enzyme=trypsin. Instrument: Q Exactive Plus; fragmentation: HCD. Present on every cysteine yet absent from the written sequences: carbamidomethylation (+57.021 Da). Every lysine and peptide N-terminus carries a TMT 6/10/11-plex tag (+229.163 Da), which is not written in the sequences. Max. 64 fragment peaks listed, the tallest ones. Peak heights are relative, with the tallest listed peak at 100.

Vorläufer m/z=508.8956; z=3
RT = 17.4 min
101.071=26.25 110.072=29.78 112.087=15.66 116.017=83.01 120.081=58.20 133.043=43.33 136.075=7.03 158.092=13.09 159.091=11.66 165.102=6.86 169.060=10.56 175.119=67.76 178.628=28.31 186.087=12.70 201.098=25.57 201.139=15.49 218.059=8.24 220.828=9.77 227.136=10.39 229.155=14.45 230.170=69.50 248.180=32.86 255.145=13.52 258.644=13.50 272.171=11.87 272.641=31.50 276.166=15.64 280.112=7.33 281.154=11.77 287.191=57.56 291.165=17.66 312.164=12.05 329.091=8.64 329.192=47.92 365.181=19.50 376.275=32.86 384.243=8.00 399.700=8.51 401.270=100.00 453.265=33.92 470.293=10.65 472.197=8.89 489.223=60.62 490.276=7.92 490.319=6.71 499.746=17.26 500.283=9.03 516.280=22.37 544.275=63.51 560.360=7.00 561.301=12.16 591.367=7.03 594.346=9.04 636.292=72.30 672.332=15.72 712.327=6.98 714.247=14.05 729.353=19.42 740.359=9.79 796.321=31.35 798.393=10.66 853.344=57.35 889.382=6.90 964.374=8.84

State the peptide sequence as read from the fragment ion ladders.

For precursor m/z 508.8956 and charge 3+: neutral mass 1523.665 Da.

y series, C-terminal end first, starting from the mass of water plus a proton (19.018):
y1 175.119: +156.101 = R
y2 272.171: +97.052 = P
y3 329.192: +57.021 = G
y4 489.223: +160.031 = C(+57.02)
y5 636.292: +147.069 = F
y6 796.321: +160.029 = C(+57.02)
y7 853.344: +57.023 = G
MH+ minus the last y ion: 671.33 = a gap, left open

b series, N-terminal residue first, counted from a proton (1.007):
b1 287.191: +286.184 = G with the terminal +229.16
b2 384.243: +97.052 = P
b3 544.275: +160.032 = C(+57.02)
b4 672.332: +128.057 = Q
b5 729.353: +57.021 = G
b6 889.382: +160.029 = C(+57.02)

Match = GPCQGCFCGPR, mass (calc.) = 1523.663 Da.

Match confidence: almost certain
Fragment matches: 101.07 immonium Q, 112.09 immonium R-NH3, 120.08 immonium F, 133.04 immonium C(cam), 158.09 y_1-NH3+, 165.10 y_3++, 175.12 y_1+, 186.09 internal-QG, 218.06 internal-GC, 230.17 cleaved tag, 255.15 y_2-NH3+, 272.17 y_2+, 287.19 b_1+, 312.16 y_3-NH3+, 329.19 y_3+, 384.24 b_2+, 472.20 y_4-NH3+, 489.22 y_4+, 516.28 a_3+, 544.28 b_3+, 636.29 y_5+, 672.33 b_4+, 712.33 b_5-NH3+, 729.35 b_5+, 796.32 y_6+, 853.34 y_7+, 889.38 b_6+, 964.37 y_8-NH3+